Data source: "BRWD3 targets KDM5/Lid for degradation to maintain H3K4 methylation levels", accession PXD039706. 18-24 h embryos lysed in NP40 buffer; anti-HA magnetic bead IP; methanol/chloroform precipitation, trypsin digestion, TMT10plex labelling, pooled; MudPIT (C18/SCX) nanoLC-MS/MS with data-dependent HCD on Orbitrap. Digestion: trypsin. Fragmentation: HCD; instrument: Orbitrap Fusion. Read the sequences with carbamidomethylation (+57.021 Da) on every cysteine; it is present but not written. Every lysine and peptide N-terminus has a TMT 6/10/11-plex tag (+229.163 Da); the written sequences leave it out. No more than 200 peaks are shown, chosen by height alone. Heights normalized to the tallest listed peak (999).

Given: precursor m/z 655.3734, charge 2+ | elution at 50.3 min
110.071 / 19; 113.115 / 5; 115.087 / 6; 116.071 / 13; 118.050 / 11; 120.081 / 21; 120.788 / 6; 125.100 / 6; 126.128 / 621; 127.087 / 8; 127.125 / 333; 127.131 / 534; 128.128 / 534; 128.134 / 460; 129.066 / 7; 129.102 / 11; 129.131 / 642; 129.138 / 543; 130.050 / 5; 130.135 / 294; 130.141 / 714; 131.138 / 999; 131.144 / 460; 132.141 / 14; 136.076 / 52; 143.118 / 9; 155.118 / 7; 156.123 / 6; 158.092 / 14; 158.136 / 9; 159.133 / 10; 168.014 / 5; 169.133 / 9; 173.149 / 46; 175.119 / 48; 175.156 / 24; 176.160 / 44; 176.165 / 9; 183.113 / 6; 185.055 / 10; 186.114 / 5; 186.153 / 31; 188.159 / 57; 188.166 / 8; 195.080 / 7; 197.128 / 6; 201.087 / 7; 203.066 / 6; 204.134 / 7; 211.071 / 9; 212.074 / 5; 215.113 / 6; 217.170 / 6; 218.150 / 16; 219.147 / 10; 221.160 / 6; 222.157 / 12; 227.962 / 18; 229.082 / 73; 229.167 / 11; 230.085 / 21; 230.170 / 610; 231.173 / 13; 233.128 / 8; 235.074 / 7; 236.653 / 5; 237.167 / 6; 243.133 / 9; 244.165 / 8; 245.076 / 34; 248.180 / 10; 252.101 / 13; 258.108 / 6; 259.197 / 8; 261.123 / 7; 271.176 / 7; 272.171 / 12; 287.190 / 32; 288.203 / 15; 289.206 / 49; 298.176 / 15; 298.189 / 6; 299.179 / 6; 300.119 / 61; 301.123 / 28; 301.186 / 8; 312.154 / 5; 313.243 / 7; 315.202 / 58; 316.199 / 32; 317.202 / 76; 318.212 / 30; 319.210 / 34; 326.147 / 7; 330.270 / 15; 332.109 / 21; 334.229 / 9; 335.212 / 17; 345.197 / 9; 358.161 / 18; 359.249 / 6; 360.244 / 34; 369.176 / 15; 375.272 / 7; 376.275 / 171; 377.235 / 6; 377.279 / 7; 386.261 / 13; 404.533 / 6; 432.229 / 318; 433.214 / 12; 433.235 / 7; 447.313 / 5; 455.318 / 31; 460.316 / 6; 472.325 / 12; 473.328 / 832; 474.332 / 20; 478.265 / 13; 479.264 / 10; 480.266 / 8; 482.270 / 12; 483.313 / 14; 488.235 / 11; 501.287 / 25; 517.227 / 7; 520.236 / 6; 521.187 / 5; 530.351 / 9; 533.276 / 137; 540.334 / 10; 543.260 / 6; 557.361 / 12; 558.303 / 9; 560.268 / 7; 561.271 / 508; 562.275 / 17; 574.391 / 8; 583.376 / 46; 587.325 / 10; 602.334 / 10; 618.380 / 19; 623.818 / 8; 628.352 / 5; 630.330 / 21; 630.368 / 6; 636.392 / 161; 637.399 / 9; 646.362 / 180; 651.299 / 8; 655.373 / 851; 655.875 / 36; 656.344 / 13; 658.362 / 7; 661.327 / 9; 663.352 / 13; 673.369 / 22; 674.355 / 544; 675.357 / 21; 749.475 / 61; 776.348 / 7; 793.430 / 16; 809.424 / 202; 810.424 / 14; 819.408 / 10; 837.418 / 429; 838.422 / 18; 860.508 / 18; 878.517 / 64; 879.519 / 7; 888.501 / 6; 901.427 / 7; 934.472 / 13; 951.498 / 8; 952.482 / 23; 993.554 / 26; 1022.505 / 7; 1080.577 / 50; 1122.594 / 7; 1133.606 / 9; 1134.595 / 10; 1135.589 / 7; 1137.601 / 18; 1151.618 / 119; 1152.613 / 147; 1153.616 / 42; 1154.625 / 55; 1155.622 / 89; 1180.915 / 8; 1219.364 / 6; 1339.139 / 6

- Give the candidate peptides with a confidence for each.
  SDELYPK
Confidence: very high, 99%

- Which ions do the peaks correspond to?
  126.128 (reporter ion) | 127.125 (reporter ion) | 127.131 (reporter ion) | 128.128 (reporter ion) | 128.134 (reporter ion) | 129.131 (reporter ion) | 129.138 (reporter ion) | 130.135 (reporter ion) | 130.141 (reporter ion) | 131.138 (reporter ion) | 131.144 (reporter ion) | 132.141 (reporter ion 13C) | 136.076 (imm(Y)) | 230.170 (intact tag) | 231.173 (intact tag 13C) | 233.128 (int YP-CO) | 243.133 (int EL) | 245.076 (int DE) | 261.123 (int YP) | 289.206 (a(1)) | 317.202 (b(1)) | 358.161 (int DEL) | 359.249 (y(1)-NH3) | 376.275 (y(1)) | 377.279 (y(1) 13C) | 432.229 (b(2)) | 433.235 (b(2) 13C) | 455.318 (y(2)-H2O) | 473.328 (y(2)) | 474.332 (y(2) 13C) | 533.276 (a(3)) | 543.260 (b(3)-H2O) | 561.271 (b(3)) | 562.275 (b(3) 13C) | 618.380 (y(3)-H2O) | 636.392 (y(3)) | 637.399 (y(3) 13C) | 646.362 (parent-H2O++) | 655.373 (parent++) | 655.875 (parent++ 13C) | 674.355 (b(4)) | 675.357 (b(4) 13C) | 749.475 (y(4)) | 809.424 (a(5)) | 810.424 (a(5) 13C) | 819.408 (b(5)-H2O) | 837.418 (b(5)) | 838.422 (b(5) 13C) | 860.508 (y(5)-H2O) | 878.517 (y(5)) | 879.519 (y(5) 13C) | 934.472 (b(6)) | 993.554 (y(6))

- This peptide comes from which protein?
  Glutathione S transferase E10, isoform A (GstE10, Q4V6J1), residues 82 to 88; number of other genes with the same peptide: 3.

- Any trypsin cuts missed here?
  No.

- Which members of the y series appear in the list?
  y1, y2, y3, y4, y5 and y6.